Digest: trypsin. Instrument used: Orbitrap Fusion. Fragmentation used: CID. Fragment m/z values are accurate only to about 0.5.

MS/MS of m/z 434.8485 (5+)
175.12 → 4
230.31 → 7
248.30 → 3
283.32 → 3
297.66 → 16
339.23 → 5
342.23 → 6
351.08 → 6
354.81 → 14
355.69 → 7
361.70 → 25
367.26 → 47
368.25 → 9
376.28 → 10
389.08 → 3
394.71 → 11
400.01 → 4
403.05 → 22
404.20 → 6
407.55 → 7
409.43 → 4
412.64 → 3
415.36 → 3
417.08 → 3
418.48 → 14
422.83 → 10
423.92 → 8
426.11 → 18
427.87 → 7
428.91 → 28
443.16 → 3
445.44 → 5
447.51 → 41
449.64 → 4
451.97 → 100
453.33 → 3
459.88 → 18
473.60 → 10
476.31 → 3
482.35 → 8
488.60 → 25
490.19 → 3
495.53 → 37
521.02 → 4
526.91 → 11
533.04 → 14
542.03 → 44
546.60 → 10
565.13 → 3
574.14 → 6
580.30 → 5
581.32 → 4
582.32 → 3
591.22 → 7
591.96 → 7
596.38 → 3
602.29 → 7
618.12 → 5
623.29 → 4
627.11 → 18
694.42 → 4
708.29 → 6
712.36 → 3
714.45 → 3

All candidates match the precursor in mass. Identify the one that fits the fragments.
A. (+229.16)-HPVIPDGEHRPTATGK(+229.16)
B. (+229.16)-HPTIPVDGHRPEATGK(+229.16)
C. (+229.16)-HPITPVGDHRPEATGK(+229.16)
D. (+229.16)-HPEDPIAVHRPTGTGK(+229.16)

Pick D, (+229.16)-HPEDPIAVHRPTGTGK(+229.16).

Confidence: 99%
Peak assignments: 367.26 b1, 542.03 y8++, 495.53 b7++, 361.70 y8+++, 488.60 y12+++, 627.11 y10++, 459.88 b6++, 533.04 y8-H2O++, 354.81 b4++, 418.48 y10+++, 526.91 y13+++, 376.28 y1, 473.60 y7++, 546.60 b13+++, 368.25 b1 isotope, 708.29 b4, 339.23 a1